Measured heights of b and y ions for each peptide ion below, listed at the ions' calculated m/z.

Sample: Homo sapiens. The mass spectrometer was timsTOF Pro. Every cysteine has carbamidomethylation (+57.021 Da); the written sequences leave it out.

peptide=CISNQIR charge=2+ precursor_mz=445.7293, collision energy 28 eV
416.262	33 (y3)
530.305	27 (y4)
617.337	100 (y5)
716.340	6 (b6)
730.421	45 (y6)

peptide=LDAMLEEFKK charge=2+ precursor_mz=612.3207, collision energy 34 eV
229.118	45 (b2)
275.208	63 (y2)
300.155	24 (b3)
422.276	63 (y3)
544.280	100 (b5)
680.361	62 (y5)
793.445	67 (y6)
924.486	36 (y7)
995.523	59 (y8)
1110.550	25 (y9)

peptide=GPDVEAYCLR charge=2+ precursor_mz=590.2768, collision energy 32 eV
270.108	56 (b3)
448.234	85 (y3)
611.297	95 (y4)
682.334	35 (y5)
811.377	100 (y6)
910.445	80 (y7)
1025.472	58 (y8)

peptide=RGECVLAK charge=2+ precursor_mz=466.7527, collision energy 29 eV
343.172	79 (b3)
503.203	100 (b4)
602.271	77 (b5)
715.356	73 (b6)
776.397	99 (y7)
786.393	26 (b7)

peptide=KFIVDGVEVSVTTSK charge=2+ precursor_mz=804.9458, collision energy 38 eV
234.145	100 (y2)
335.193	43 (y3)
389.255	27 (b3)
436.240	100 (y4)
488.323	91 (b4)
535.309	33 (y5)
603.350	29 (b5)
622.341	71 (y6)
660.372	92 (b6)
759.440	33 (b7)
850.452	29 (y8)
949.520	85 (y9)
987.551	43 (b9)
1006.542	65 (y10)
1121.568	87 (y11)
1220.637	13 (y12)
1333.721	50 (y13)

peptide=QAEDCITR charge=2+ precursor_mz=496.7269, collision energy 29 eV
276.167	28 (y2)
389.251	53 (y3)
444.173	36 (b4)
549.281	77 (y4)
664.308	60 (y5)
793.351	77 (y6)
818.335	20 (b7)
864.388	100 (y7)

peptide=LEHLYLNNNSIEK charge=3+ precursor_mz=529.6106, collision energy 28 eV
243.134	10 (b2)
276.155	17 (y2)
328.674	40 (b5²⁺)
380.193	100 (b3)
389.239	16 (y3)
409.704	29 (y7²⁺)
442.237	15 (b7²⁺)
476.271	59 (y4)
493.277	45 (b4)
499.259	17 (b8²⁺)
556.280	19 (b9²⁺)
590.314	30 (y5)
656.338	90 (b11²⁺)
656.340	90 (b5)
672.849	10 (y11²⁺)
704.357	50 (y6)
720.859	12 (b12²⁺)
769.424	19 (b6)
818.400	41 (y7)
883.467	36 (b7)
931.484	17 (y8)
997.510	14 (b8)
1198.585	15 (b10)
1207.632	9 (y10)

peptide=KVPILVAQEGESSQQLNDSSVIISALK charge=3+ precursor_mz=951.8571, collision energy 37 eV
418.266	59 (y4)
438.307	51 (b4)
531.350	45 (y5)
551.392	39 (b5)
644.434	49 (y6)
650.460	65 (b6)
669.867	67 (b13²⁺)
694.393	89 (y13²⁺)
721.497	54 (b7)
733.896	55 (b14²⁺)
797.925	94 (b15²⁺)
830.535	43 (y8)
849.556	34 (b8)
854.467	80 (b16²⁺)
911.489	54 (b17²⁺)
917.567	46 (y9)
969.002	100 (b18²⁺)
978.598	79 (b9)
1012.518	75 (b19²⁺)
1032.594	49 (y10)
1105.569	63 (b21²⁺)
1146.636	32 (y11)
1162.111	78 (b22²⁺)
1164.662	54 (b11)
1208.632	37 (y23²⁺)
1218.653	52 (b23²⁺)
1251.694	45 (b12)
1259.721	35 (y12)
1313.700	87 (y25²⁺)

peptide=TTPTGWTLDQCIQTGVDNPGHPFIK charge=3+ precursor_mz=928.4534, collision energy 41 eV
203.103	13 (b2)
260.197	22 (y2)
398.229	23 (y7²⁺)
401.203	39 (b4)
407.265	13 (y3)
455.251	21 (y8²⁺)
458.225	16 (b5)
504.318	100 (y4)
512.764	40 (y9²⁺)
562.298	16 (y10²⁺)
590.809	27 (y11²⁺)
641.333	36 (y12²⁺)
641.377	17 (y5)
644.304	35 (b6)
698.398	54 (y6)
705.362	24 (y13²⁺)
745.352	18 (b7)
795.451	63 (y7)
841.920	21 (y15²⁺)
858.436	10 (b8)
905.949	22 (y16²⁺)
909.494	51 (y8)
963.462	36 (y17²⁺)
973.463	18 (b9)
1020.004	18 (y18²⁺)
1024.521	47 (y9)
1070.528	27 (y19²⁺)
1101.521	20 (b10)
1123.589	12 (y10)
1140.521	20 (b21²⁺)
1163.568	31 (y20²⁺)
1180.611	44 (y11)
1192.079	35 (y21²⁺)
1242.602	35 (y22²⁺)
1261.552	12 (b11)
1281.659	14 (y12)
1291.129	55 (y23²⁺)
1319.124	18 (b24²⁺)
1341.653	27 (y24²⁺)
1374.636	10 (b12)
1409.717	21 (y13)
1522.801	7 (y14)
1682.832	10 (y15)